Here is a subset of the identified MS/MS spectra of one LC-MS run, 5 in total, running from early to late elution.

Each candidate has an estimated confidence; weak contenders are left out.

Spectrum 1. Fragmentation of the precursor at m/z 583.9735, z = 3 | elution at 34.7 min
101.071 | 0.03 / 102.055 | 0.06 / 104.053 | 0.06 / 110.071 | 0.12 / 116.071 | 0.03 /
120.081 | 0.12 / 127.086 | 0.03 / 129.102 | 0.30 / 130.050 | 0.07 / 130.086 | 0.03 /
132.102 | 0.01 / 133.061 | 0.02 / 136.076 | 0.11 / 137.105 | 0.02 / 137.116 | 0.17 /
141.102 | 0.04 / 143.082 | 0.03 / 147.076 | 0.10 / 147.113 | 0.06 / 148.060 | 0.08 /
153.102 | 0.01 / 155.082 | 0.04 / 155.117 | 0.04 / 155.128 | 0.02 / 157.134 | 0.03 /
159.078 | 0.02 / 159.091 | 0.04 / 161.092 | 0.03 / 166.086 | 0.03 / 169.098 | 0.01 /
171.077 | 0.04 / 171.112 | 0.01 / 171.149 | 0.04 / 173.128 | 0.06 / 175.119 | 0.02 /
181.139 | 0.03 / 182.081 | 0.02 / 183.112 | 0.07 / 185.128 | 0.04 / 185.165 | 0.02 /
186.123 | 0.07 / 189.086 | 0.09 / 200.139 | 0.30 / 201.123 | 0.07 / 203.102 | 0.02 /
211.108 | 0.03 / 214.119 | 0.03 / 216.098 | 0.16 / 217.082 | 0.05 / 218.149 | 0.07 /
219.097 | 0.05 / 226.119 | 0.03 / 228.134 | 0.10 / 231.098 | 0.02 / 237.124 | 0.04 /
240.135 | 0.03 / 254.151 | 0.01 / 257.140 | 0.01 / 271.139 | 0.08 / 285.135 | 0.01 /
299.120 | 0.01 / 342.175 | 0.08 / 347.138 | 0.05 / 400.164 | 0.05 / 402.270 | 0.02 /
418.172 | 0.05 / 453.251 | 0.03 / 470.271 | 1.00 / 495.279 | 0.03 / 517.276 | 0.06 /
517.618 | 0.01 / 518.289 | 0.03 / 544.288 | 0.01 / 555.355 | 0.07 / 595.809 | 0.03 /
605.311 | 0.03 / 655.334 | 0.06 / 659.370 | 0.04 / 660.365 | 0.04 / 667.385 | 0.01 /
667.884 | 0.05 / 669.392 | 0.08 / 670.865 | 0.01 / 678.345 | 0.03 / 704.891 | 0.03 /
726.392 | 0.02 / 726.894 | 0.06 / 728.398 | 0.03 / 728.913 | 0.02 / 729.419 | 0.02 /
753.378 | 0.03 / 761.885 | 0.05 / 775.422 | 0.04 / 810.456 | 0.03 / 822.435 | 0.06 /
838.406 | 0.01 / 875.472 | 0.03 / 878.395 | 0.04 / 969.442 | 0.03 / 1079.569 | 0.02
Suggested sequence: NLNVTEEKYQEALAK
Probability correct: 99%
Competing matches: -
Identified fragments:
- y1, 147.113
- y2, 218.149
- y4, 402.270
- y6, 659.370
- y7, 822.435
- y9, 1079.569
- y11++, 655.334
- y13++, 761.885
- b2, 228.134
- b3, 342.175
- y1-H2O, 129.102
- y1-NH3, 130.086
- y2-NH3, 201.123
- y10-H2O++, 595.809
- y13-NH3++, 753.378
- b2-NH3, 211.108
- a2, 200.139
- imm(Q), 101.071
- imm(E), 102.055
- imm(Y), 136.076

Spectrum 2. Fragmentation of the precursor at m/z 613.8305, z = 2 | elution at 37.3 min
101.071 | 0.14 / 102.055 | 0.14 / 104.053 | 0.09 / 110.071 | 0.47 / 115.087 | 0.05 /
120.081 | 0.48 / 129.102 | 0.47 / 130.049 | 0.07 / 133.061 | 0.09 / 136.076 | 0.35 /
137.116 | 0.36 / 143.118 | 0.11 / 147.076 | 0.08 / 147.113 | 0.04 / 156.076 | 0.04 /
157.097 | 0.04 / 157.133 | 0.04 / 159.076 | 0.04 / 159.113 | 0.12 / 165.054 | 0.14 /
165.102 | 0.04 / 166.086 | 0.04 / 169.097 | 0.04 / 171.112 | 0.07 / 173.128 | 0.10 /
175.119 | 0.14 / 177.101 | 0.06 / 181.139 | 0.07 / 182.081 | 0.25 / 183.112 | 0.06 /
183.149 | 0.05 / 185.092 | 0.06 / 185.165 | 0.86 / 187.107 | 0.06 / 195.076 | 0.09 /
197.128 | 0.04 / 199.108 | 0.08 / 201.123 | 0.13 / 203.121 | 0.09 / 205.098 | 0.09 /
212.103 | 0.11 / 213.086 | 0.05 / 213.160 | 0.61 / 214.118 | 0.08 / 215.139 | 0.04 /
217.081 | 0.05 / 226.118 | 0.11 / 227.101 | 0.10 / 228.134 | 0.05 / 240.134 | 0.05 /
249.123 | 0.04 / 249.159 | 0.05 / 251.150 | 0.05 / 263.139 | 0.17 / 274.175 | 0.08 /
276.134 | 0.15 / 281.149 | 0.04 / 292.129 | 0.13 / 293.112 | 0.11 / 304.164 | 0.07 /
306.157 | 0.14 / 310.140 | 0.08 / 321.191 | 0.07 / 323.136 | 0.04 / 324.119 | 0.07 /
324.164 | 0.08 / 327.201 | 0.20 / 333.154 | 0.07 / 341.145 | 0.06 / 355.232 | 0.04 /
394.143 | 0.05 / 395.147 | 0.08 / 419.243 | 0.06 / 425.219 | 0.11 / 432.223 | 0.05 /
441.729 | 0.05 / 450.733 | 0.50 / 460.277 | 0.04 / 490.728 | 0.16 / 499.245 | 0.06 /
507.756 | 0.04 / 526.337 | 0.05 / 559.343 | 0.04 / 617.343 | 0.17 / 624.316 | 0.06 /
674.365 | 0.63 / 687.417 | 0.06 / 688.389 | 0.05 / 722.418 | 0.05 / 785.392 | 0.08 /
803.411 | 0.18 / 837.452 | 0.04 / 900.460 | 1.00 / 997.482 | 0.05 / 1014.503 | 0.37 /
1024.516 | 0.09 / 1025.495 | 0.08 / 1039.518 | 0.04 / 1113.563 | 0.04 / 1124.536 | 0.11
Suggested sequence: LVNPEGPTLMR
Probability correct: 99%
Competing matches: -
Identified fragments:
- y1, 175.119
- y2, 306.157
- y3, 419.243
- y5, 617.343
- y6, 674.365
- y7, 803.411
- y8, 900.460
- y8++, 450.733
- y9, 1014.503
- y9++, 507.756
- y10, 1113.563
- b2, 213.160
- b3, 327.201
- y7-H2O, 785.392
- y8-H2O++, 441.729
- y9-NH3, 997.482
- y9-NH3++, 499.245
- a2, 185.165
- NPE-H2O internal, 323.136
- NPE internal, 341.145
- imm(E), 102.055
- imm(M), 104.053

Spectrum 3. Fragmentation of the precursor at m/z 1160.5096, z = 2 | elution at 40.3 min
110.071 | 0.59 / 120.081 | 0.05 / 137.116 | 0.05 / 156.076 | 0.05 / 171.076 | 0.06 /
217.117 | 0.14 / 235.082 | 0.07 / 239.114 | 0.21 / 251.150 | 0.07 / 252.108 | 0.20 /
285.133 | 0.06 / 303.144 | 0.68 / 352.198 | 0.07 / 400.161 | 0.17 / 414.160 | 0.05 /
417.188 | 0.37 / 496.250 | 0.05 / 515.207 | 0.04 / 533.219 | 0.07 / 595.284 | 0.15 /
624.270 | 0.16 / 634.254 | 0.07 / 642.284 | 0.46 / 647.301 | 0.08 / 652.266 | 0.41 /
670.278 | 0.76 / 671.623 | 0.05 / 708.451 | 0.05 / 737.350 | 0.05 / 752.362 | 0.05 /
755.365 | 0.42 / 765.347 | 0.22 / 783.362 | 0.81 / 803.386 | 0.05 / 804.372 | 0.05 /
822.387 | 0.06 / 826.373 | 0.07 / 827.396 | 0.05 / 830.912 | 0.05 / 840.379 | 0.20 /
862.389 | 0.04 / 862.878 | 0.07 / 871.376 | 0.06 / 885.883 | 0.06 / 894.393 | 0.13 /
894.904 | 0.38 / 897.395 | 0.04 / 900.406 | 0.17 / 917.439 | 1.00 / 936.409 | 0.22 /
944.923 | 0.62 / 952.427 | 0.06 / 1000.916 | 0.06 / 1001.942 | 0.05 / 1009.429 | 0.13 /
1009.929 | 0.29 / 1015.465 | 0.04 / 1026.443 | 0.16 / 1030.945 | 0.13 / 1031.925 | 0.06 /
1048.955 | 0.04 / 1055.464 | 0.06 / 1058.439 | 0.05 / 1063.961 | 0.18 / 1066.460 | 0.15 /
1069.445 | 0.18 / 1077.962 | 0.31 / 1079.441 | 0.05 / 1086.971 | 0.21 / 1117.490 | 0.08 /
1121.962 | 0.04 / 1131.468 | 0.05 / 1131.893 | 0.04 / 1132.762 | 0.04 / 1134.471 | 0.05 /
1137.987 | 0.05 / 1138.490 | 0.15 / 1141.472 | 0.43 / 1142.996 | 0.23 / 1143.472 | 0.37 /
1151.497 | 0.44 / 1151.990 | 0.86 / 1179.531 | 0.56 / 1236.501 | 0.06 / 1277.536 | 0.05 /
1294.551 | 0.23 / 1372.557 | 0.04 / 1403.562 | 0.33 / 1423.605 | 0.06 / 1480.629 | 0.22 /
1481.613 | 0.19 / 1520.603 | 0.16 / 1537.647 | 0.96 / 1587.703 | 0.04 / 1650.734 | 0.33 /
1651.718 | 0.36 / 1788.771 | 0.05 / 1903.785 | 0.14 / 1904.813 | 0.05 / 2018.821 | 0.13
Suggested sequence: STAGDTHLGGEDFDNRMVNHF
Probability correct: 99%
Competing matches: -
Identified fragments:
- y2, 303.144
- y3, 417.188
- y5, 647.301
- y6, 803.386
- y7, 917.439
- y9, 1179.531
- y10, 1294.551
- y11, 1423.605
- y12, 1480.629
- y13, 1537.647
- y14, 1650.734
- y15++, 894.393
- y16++, 944.923
- y18++, 1030.945
- y19++, 1066.460
- b6, 533.219
- b7, 670.278
- b8, 783.362
- b9, 840.379
- b10, 897.395
- b11, 1026.443
- b12, 1141.472
- b14, 1403.562
- b18++, 952.427
- b19++, 1009.429
- b20++, 1077.962
- y2-H2O, 285.133
- y3-NH3, 400.161
- y7-NH3, 900.406
- y10-NH3, 1277.536
- y13-NH3, 1520.603
- y15-NH3++, 885.883
- y16-NH3++, 936.409
- b2-H2O, 171.076
- b5-H2O, 414.160
- b6-H2O, 515.207
- b7-H2O, 652.266
- b8-H2O, 765.347
- b19-NH3++, 1000.916
- b20-NH3++, 1069.445
- a7, 642.284
- a8, 755.365
- p-H2O++, 1151.497
- p-NH3++, 1151.990
- TH internal, 239.114
- HL internal, 251.150
- NH internal, 252.108
- THL internal, 352.198
- imm(H), 110.071
- imm(F), 120.081
- b19++ M+1, 1009.929

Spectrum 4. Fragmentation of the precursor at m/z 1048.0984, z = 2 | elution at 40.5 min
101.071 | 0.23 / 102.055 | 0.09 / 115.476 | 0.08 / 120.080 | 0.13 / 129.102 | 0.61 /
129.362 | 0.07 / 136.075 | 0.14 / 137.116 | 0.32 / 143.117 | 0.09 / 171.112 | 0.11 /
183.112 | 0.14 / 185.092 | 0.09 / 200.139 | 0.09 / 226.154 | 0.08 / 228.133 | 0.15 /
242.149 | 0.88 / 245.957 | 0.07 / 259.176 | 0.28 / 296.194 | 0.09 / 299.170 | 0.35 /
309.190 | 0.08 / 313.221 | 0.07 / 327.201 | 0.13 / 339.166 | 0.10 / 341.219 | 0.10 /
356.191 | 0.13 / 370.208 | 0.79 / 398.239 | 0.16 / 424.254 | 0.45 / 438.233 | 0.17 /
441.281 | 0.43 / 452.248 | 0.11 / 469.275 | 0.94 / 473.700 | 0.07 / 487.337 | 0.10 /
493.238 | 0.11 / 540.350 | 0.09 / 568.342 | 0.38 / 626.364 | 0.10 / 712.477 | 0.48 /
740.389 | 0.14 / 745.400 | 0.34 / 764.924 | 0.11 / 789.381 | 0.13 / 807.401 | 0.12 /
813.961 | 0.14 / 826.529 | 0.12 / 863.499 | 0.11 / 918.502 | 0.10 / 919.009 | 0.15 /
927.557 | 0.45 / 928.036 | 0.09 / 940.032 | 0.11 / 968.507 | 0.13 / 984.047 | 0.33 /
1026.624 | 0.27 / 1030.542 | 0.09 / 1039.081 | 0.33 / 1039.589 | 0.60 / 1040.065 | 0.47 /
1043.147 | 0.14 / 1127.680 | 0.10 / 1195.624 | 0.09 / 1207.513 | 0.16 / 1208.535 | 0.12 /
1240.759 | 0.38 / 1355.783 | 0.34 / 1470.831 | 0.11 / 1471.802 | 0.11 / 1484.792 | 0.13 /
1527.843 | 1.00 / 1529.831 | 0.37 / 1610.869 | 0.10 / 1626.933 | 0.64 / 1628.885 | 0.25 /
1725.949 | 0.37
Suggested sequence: AGIQVVGDDLTVTNPKRIAK
Probability correct: 99%
Competing matches: -
Identified fragments:
- y4, 487.337
- y6, 712.477
- y7, 826.529
- y8, 927.557
- y9, 1026.624
- y10, 1127.680
- y11, 1240.759
- y12, 1355.783
- y13, 1470.831
- y14, 1527.843
- y15, 1626.933
- y15++, 813.961
- y16++, 863.499
- b3, 242.149
- b4, 370.208
- b5, 469.275
- b6, 568.342
- b8, 740.389
- b10, 968.507
- y1-H2O, 129.102
- y2-H2O, 200.139
- y3-H2O, 313.221
- y17-H2O++, 918.502
- y17-NH3++, 919.009
- b5-NH3, 452.248
- a2, 101.071
- a5, 441.281
- a6, 540.350
- p-H2O++, 1039.081
- p-NH3++, 1039.589
- GI-CO internal, 143.117
- GI internal, 171.112
- PK internal, 226.154
- QV internal, 228.133
- GIQ internal, 299.170
- QVV internal, 327.201
- IQV internal, 341.219
- GIQV internal, 398.239

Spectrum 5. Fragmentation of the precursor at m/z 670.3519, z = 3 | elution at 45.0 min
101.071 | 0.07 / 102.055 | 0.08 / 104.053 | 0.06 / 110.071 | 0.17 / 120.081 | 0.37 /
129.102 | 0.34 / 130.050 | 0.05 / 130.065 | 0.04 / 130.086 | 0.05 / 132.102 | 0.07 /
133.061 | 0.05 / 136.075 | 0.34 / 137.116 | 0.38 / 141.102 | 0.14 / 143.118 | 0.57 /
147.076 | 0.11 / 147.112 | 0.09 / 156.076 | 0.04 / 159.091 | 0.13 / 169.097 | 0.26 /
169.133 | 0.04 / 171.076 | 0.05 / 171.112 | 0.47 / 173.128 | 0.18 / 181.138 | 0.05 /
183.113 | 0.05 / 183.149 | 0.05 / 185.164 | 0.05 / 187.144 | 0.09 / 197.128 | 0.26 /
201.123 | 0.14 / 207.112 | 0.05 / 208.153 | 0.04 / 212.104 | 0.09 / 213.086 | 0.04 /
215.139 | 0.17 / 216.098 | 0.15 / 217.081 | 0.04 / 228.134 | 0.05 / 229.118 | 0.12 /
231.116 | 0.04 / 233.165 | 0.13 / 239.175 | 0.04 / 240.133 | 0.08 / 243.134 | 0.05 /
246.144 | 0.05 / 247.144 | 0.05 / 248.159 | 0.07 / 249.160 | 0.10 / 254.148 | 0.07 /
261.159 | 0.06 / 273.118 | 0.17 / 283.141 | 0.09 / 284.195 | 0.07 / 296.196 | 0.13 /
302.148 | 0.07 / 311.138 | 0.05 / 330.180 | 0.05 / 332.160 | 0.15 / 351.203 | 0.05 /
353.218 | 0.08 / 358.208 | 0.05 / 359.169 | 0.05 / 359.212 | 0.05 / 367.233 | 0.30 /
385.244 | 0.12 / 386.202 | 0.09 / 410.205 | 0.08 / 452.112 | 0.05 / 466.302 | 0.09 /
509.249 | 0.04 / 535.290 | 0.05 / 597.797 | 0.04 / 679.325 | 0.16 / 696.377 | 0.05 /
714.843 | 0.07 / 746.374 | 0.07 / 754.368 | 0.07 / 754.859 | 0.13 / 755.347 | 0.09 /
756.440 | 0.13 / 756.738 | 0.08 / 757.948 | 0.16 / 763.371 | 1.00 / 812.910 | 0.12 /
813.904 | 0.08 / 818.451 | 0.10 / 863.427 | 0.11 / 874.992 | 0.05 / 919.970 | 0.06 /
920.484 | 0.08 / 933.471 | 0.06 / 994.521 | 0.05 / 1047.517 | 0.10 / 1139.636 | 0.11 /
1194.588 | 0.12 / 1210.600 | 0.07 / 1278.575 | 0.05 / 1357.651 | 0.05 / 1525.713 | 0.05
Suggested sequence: AVITVPAYFNDSQRQATK
Probability correct: 99%
Competing matches: -
Identified fragments:
- y1, 147.112
- y2, 248.159
- y7, 818.451
- y8, 933.471
- y9, 1047.517
- y10, 1194.588
- y10++, 597.797
- y11, 1357.651
- y11++, 679.325
- y12++, 714.843
- y13, 1525.713
- y13++, 763.371
- y14++, 812.910
- y15++, 863.427
- y16++, 919.970
- b2, 171.112
- b3, 284.195
- b4, 385.244
- y1-H2O, 129.102
- y1-NH3, 130.086
- y13-H2O++, 754.368
- y13-NH3++, 754.859
- b4-H2O, 367.233
- b5-H2O, 466.302
- a2, 143.118
- PA-CO internal, 141.102
- PA internal, 169.097
- VP-CO internal, 169.133
- TV-CO internal, 173.128
- TV-H2O internal, 183.113
- IT-CO internal, 187.144
- VP internal, 197.128
- TV internal, 201.123
- IT internal, 215.139
- SQ internal, 216.098
- YF internal, 311.138
- PAY internal, 332.160
- imm(Q), 101.071
- imm(F), 120.081
- imm(Y), 136.075

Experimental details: This one is from Homo sapiens. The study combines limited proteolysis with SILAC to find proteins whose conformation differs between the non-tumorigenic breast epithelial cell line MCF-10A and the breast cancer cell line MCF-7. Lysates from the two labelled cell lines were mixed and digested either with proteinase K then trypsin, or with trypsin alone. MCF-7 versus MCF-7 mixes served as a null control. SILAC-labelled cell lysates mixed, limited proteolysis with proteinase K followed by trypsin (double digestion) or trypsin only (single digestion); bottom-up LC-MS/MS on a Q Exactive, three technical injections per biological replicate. Recorded for this sample: material: cell lysate; method: SILAC, Q Exactive; silac pair: MCF-10A vs MCF-7. Peptides were fragmented with HCD.